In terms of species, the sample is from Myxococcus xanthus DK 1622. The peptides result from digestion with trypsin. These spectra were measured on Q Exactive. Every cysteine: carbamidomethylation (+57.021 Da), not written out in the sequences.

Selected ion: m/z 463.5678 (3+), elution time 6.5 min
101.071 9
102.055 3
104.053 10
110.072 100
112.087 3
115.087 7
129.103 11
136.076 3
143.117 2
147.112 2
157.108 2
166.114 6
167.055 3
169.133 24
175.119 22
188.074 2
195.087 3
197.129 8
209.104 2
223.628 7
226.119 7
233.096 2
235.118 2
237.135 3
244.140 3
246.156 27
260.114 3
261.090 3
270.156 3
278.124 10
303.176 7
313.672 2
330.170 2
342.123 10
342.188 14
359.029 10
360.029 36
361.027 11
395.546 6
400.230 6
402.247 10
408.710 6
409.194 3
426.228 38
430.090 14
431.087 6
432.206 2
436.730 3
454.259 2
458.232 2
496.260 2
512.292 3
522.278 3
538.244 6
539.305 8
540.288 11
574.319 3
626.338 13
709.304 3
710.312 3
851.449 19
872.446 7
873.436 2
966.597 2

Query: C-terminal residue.
That is arginine (R).

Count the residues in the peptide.
It contains 12 residues.

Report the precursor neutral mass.
Computed: 1387.682 Da. Method: (m/z − 1.00728) × 3.

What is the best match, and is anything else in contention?
M(+15.99)GHPVPQSHVQR
Confidence: near certain, 99%
Other possibilities: none found

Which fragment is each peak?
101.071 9 immonium Q
102.055 3 ?
104.053 10 immonium M
110.072 100 immonium H
112.087 3 immonium R-NH3
115.087 7 ?
129.103 11 ?
136.076 3 ?
143.117 2 ?
147.112 2 ?
157.108 2 y1-H2O+
166.114 6 ?
167.055 3 ?
169.133 24 internal PV-CO
175.119 22 y1+
188.074 2 ?
195.087 3 internal GH
197.129 8 internal PV
209.104 2 ?
223.628 7 ?
226.119 7 internal PQ
233.096 2 ?
235.118 2 internal HP
237.135 3 internal HV
244.140 3 ?
246.156 27 ?
260.114 3 ?
261.090 3 ?
270.156 3 y4++
278.124 10 b3-CH4SO+
303.176 7 y2+
313.672 2 y5++
330.170 2 ?
342.123 10 b3+
342.188 14 ?
359.029 10 ?
360.029 36 ?
361.027 11 ?
395.546 6 y10+++
400.230 6 ?
402.247 10 y3+
408.710 6 ?
409.194 3 ?
426.228 38 y7++
430.090 14 ?
431.087 6 ?
432.206 2 ?
436.730 3 ?
454.259 2 ?
458.232 2 ?
496.260 2 ?
512.292 3 ?
522.278 3 y4-NH3+
538.244 6 b5+
539.305 8 y4+
540.288 11 ?
574.319 3 ?
626.338 13 y5+
709.304 3 ?
710.312 3 ?
851.449 19 y7+
872.446 7 ?
873.436 2 ?
966.597 2 ?